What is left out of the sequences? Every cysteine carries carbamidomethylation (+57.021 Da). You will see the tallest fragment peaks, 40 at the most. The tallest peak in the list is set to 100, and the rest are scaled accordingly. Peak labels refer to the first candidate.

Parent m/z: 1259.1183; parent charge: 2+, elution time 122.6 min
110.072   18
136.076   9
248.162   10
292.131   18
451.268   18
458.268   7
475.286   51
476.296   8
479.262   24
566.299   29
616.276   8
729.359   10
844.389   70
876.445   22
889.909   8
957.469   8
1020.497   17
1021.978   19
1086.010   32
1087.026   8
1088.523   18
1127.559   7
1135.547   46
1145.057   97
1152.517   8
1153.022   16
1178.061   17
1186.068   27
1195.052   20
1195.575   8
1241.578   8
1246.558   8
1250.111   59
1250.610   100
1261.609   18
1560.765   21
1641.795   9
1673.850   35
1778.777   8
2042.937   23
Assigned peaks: y_2 +TK at 248.162; y_4 +QV at 475.286; y_8 at 876.445; y_11 +NRD at 1261.609; y_14 +GIE at 1560.765; y_15 +L at 1673.850; y_19++ at 1088.523; y_20++ +L at 1145.057; b_4 at 479.262; b_5 +S at 566.299; b_6 +Y at 729.359; b_7 +D at 844.389; b_8 +L at 957.469; b_10 +GI at 1127.559; b_14 at 1641.795; b_18 at 2042.937; b_18++ at 1021.978; b_19++ +Q at 1086.010; b_20++ +V at 1135.547; b_21++ +T at 1186.068; y_4-NH3 at 458.268; a_4 at 451.268; precursor-H2O++ at 1250.111; precursor-NH3++ at 1250.610; imm. H at 110.072; imm. Y at 136.076
Peptide: LDLHSYDLGIENRDATNDQVTK [0.99]
Formula: C106H169N31O40
Share of listed intensity explained: 83%
Measured neutral mass: 2516.222 Da

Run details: The sample under study is from Homo sapiens. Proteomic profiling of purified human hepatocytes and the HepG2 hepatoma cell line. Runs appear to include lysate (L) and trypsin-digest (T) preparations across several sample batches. Conditions of this sample: method: Q Exactive, LC-MS/MS. MS/MS fragmentation: HCD.